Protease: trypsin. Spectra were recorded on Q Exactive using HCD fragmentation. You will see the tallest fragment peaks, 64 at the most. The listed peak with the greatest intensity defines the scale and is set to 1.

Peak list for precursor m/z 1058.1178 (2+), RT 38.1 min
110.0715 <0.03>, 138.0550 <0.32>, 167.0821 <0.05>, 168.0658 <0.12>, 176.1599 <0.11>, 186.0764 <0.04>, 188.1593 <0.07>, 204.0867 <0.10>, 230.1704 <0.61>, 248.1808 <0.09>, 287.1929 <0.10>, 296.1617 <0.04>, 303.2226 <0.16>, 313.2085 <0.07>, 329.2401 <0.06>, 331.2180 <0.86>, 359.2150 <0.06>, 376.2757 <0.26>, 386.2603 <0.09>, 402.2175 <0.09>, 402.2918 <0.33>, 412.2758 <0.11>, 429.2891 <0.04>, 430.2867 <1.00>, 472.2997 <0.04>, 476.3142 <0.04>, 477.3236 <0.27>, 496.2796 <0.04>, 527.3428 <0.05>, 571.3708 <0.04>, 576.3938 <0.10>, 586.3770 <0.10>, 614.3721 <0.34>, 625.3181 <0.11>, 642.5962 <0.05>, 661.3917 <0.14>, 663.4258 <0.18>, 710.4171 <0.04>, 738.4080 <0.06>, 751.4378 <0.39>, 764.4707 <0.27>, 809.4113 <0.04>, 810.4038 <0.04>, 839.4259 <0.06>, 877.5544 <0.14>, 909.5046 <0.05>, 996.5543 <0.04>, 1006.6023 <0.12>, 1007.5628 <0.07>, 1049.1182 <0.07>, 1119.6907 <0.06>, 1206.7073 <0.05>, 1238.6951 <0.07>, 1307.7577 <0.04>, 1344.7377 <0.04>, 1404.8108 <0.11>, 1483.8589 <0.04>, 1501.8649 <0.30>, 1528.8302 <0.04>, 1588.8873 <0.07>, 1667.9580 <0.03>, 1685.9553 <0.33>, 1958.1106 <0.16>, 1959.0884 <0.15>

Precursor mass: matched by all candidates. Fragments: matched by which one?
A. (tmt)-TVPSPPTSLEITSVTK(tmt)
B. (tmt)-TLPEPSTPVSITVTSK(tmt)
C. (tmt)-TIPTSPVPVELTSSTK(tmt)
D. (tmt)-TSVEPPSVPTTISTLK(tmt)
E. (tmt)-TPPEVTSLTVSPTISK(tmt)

Choose A, (tmt)-TVPSPPTSLEITSVTK(tmt).

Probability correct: 99%
Interpreted peaks: intact tag at 230.1704, internal PPT at 296.1617, a1+ at 303.2226, b1+ at 331.2180, y1+ at 376.2757, a2+ at 402.2918, b2-H2O+ at 412.2758, b2+ at 430.2867, y2+ at 477.3236, internal PPTSL at 496.2796, b3+ at 527.3428, y3+ at 576.3938, a4+ at 586.3770, b4+ at 614.3721, internal PPTSLE at 625.3181, y4+ at 663.4258, y12++ at 751.4378, y5+ at 764.4707, y6+ at 877.5544, b8+ at 996.5543, y7+ at 1006.6023, precursor-H2O++ at 1049.1182, y8+ at 1119.6907, y9+ at 1206.7073, b10+ at 1238.6951, y10+ at 1307.7577, y11+ at 1404.8108, y12-H2O+ at 1483.8589, y12+ at 1501.8649, y13+ at 1588.8873, y14-H2O+ at 1667.9580, y14+ at 1685.9553